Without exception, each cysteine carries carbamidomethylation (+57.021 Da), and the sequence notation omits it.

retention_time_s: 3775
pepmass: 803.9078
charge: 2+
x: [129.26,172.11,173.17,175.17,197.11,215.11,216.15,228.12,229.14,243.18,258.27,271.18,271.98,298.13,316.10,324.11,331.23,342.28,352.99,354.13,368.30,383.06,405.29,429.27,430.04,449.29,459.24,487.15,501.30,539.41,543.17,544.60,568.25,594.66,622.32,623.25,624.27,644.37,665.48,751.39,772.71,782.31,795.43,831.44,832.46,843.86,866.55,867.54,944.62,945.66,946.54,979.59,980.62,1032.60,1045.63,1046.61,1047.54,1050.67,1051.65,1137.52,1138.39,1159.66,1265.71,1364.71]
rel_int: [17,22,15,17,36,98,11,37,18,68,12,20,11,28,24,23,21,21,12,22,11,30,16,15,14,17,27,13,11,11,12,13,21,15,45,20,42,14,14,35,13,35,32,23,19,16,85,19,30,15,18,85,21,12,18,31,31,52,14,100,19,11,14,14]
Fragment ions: 175.17 = y1, 331.23 = y3, 459.24 = y5, 622.32 = y6, 751.39 = y7, 866.55 = y8, 979.59 = y9, 1050.67 = y10, 1137.52 = y11, 1265.71 = y12, 1364.71 = y13, 243.18 = b2, 342.28 = b3, 1032.60 = y10-H2O, 324.11 = b3-H2O, 539.41 = b5-H2O, 215.11 = a2, 623.25 = y6 isotope, 867.54 = y8 isotope, 980.62 = y9 isotope, 1051.65 = y10 isotope, 1138.39 = y11 isotope
ID: EIVQSALDEYGAGVR
Certainty: 0.99
Chemical formula: C69H111N19O25; Monoisotopic mass: 1605.7999 Da; Precursor mass error: +0.7 ppm; Intensity explained: 49%; Order not shown by the fragments: E1-I2, G11-A12, G13-V14

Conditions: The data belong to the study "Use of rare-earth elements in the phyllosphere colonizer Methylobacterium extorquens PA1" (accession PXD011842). Sample from Methylorubrum extorquens PA1. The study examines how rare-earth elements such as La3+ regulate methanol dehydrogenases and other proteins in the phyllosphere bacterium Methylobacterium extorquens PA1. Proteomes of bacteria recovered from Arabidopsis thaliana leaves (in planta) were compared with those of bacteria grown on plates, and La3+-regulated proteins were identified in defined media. Sample conditions: strain: PA1; material: bacterial cells. The protein sample was treated with trypsin for digestion. The instrument in this experiment was Orbitrap Fusion; ions were fragmented by HCD. Fragment m/z values are accurate only to about 0.5.